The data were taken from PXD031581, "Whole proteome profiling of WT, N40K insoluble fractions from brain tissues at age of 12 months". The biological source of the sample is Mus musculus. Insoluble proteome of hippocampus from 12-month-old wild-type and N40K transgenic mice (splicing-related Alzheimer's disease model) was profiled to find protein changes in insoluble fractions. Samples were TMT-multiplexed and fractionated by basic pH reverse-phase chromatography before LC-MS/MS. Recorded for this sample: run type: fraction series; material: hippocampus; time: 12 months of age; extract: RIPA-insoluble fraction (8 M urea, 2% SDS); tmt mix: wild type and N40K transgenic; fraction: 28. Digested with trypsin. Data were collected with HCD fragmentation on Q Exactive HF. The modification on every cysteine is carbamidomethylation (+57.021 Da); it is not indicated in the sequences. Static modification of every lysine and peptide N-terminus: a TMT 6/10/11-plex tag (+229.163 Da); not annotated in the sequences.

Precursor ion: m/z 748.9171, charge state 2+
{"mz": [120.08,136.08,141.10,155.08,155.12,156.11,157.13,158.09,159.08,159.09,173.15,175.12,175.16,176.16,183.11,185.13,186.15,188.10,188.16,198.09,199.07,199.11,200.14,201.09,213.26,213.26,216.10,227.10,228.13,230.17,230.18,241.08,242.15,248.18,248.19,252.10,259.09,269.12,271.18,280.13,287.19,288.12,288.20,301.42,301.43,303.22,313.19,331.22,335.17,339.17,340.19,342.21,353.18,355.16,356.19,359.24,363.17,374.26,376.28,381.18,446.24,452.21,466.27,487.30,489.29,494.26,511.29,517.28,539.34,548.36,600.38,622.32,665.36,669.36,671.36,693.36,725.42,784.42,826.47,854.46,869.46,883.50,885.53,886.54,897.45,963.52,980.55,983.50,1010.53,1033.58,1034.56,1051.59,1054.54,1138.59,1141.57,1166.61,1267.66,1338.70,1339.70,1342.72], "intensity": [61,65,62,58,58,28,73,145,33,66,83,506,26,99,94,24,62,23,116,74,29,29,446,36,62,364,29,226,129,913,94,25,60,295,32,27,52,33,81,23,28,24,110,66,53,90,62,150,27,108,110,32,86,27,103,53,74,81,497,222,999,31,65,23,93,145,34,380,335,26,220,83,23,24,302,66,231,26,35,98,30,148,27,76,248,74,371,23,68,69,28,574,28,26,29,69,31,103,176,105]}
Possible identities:
1) TDAPGPELQALR	99%
PTMs: only the fixed ones
Formula: C62[13C]4H110N17[15N]O21
Calculated monoisotopic mass: 1495.8197 Da
Bond coverage: 10 of 11
Protein: Nuclear mitotic apparatus protein 1 (Numa1, E9Q7G0)
Taxon: Mus musculus
Order not shown by the fragments: P6-E7
Interpreted peaks:
y1-NH3	158.09
y1	175.12
intact tag	230.17
y2-NH3	271.18
y2	288.20
a1	303.22
int. LQA	313.19
b1	331.22
int. PEL	340.19
y3-NH3	342.21
y3	359.24
int. PGPE	381.18
b2	446.24
y4	487.30
a3	489.29
int. PGPEL	494.26
b3	517.28
y5	600.38
int. PGPELQ	622.32
b5	671.36
y7	826.47
a7	869.46
y8	883.50
b7	897.45
y9-NH3	963.52
y9	980.55
b8	1010.53
y10-H2O	1033.58
y10-NH3	1034.56
y10	1051.59
b9	1138.59
y11	1166.61